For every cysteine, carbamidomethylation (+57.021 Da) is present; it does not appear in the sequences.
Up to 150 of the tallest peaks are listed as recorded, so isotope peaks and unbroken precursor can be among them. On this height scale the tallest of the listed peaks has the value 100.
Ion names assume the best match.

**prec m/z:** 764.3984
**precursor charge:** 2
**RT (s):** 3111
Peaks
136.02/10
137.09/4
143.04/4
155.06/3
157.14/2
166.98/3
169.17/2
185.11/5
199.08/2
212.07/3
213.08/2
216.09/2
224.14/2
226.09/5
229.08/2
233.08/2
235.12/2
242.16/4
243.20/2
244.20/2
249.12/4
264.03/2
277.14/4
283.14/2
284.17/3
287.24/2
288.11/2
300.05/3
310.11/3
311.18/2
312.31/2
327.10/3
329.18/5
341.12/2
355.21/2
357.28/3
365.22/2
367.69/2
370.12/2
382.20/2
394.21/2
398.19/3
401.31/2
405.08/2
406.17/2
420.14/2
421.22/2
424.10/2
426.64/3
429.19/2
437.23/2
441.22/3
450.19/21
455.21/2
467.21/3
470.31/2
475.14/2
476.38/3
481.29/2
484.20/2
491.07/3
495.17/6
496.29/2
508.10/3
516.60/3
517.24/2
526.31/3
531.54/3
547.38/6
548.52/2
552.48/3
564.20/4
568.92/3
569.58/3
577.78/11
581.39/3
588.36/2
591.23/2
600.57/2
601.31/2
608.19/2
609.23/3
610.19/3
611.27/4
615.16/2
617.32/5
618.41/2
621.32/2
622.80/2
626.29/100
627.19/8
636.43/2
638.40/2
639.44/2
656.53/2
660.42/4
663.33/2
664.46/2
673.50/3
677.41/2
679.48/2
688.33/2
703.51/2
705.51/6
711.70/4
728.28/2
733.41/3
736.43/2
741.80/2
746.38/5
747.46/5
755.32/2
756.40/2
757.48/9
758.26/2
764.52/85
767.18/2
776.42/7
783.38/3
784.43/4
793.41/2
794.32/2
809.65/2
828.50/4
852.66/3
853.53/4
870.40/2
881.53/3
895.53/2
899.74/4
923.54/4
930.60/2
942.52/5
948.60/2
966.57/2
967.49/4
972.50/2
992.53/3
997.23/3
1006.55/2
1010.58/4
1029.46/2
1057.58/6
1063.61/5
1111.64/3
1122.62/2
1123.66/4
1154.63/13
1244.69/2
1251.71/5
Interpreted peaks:
- 155.06: y1 +K[+8.0142]
- 242.16: y2 +S
- 329.18: y3 +S
- 476.38: y4 +F
- 547.38: y5 +A
- 660.42: y6 +L
- 757.48: y7 +P
- 828.50: y8 +A
- 942.52: y9 +N
- 1057.58: y10 +D
- 1154.63: y11 +P
- 577.78: y11^2
- 1251.71: y12 +P
- 626.29: y12^2
- 277.14: b2 +LY
- 136.02: imm Y
- 548.52: y5 M+1
Best match: LYPPDNAPLAFSSK[+8.0142], confident, 99%
Monoisotopic mass: 1526.7860 Da | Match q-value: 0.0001 | From protein: Isoform 2 of Splicing regulatory glutamine/lysine-rich protein 1 (SREK1, Q8WXA9-2) | Order taken from the database: L1-Y2

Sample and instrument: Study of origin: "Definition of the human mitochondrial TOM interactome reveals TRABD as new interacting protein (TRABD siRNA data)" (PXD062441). The sample was taken from Homo sapiens. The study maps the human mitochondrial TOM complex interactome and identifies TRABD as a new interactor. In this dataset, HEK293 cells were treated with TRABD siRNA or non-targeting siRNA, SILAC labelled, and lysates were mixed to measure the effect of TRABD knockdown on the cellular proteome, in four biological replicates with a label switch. Peptides were generated by digestion with trypsin. Note that the data were acquired on Orbitrap Ascend with HCD fragmentation. Fragment tolerance: 0.5 m/z.